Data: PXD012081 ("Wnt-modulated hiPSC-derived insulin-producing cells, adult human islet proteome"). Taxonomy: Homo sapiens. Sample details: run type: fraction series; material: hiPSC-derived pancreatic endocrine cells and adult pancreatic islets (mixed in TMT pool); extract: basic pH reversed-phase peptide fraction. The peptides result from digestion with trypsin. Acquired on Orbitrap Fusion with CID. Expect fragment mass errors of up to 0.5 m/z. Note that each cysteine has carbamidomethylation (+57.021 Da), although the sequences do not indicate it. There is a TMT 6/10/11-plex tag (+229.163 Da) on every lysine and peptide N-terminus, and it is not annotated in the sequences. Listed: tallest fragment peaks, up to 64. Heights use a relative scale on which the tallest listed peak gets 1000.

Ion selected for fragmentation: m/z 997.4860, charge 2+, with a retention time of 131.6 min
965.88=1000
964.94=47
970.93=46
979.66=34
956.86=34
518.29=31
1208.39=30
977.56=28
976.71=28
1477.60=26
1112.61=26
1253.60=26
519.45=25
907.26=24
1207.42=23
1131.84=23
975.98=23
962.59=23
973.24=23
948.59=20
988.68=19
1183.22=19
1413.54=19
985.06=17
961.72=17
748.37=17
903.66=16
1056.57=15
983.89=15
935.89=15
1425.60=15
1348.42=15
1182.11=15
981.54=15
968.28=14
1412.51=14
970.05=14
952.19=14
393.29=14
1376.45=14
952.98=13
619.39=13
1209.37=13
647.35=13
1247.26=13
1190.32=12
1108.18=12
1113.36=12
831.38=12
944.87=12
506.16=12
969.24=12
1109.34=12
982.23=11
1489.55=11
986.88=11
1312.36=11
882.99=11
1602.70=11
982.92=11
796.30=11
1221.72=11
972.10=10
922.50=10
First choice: YILEM(+15.99)YCEEPFVR
Probability correct: 0.90
Could also be: -
PTMs: oxidation on M5 | Molecular formula: C88[13C]4H137N18[15N]O26S2 | Theoretical neutral mass: 1992.9528 Da | Matched intensity: 1% | Taxon: Homo sapiens | Neutral mass: 1992.957 Da | Residues the ladder does not order: Y1-E9, P10-R13
Labelled peaks: y4 (518.29)